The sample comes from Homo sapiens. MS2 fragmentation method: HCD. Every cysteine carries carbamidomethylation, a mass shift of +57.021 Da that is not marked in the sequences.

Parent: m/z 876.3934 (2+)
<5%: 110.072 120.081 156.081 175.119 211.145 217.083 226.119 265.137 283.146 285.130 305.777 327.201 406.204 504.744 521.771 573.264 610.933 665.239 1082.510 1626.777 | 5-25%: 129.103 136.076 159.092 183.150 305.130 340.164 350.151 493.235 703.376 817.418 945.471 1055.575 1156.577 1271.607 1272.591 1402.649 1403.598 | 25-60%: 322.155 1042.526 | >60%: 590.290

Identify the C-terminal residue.
The residue is arginine (R).

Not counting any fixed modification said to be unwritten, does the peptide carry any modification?
None to report.

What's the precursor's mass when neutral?
From (m/z − 1.00728) × 2 we get 1750.772 Da.

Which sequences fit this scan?
WYMDNPQNLPSGSSR
Confidence in the match: 99%

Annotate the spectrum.
immonium Y = 136.076 | immonium W = 159.092 | y(1) = 175.119 | int. LP-CO = 183.150 | int. LP = 211.145 | int. PQ = 226.119 | a(2) = 322.155 | int. NPQ = 340.164 | b(2) = 350.151 | y(4) = 406.204 | y(5) = 493.235 | y(10)(2+) = 521.771 | y(6)-NH3 = 573.264 | y(6) = 590.290 | y(7) = 703.376 | y(8) = 817.418 | y(9) = 945.471 | y(10) = 1042.526 | y(11) = 1156.577 | y(12) = 1271.607 | y(13) = 1402.649 | b(12) = 1403.598

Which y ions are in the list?
y1, y4, y5, y6, y7, y8, y9, y10, y11, y12 and y13.